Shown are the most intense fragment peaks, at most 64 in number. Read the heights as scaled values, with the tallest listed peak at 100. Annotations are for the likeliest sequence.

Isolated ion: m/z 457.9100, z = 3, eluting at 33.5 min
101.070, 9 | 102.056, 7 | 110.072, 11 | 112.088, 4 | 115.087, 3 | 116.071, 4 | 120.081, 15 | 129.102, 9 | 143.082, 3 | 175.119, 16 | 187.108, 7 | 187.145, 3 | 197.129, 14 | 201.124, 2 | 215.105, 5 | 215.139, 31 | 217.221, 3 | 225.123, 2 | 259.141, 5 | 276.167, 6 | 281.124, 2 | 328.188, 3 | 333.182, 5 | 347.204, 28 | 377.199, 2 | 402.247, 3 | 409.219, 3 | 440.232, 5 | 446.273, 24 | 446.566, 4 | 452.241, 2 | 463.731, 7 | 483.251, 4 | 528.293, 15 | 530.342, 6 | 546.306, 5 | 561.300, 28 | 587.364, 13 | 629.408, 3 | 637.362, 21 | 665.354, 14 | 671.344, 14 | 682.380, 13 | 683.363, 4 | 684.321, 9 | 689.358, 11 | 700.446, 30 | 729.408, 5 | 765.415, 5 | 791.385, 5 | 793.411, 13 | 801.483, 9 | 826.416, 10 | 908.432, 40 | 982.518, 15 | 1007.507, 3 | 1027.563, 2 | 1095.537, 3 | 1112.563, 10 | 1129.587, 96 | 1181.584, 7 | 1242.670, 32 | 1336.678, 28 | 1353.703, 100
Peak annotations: 175.119 [y1], 276.167 [y2], 347.204 [y3], 446.273 [y4], 561.300 [y5], 689.358 [y6], 826.416 [y7], 982.518 [y8], 1129.587 [y9], 377.199 [y9+++], 1242.670 [y10], 546.306 [b4], 683.363 [b5], 463.731 [b7++], 259.141 [y2-NH3], 671.344 [y6-H2O], 483.251 [y8-NH3++], 1112.563 [y9-NH3], 225.123 [b2-H2O], 528.293 [b4-H2O], 665.354 [b5-H2O], 333.182 [b5-H2O++], 793.411 [b6-H2O], 908.432 [b7-H2O], 1007.507 [b8-H2O], 102.056 [a1], 215.139 [a2], 187.108 [internal DV-CO], 215.105 [internal DV], 101.070 [Q immonium], 110.072 [H immonium], 112.088 [R-NH3 immonium], 120.081 [F immonium]
Shortlist:
1. ELFRHQDVATR, 0.99
Modifications: none
Theoretical neutral mass: 1370.7055 Da
Matched intensity: 61%
Organism: Homo sapiens
Neutral mass: 1370.708 Da

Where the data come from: The sample material stems from Homo sapiens. Recorded for this sample: extract: MHC class I immunoprecipitated peptides. No protease digestion was performed before the peptides were measured. Instrument of acquisition: orbitrap.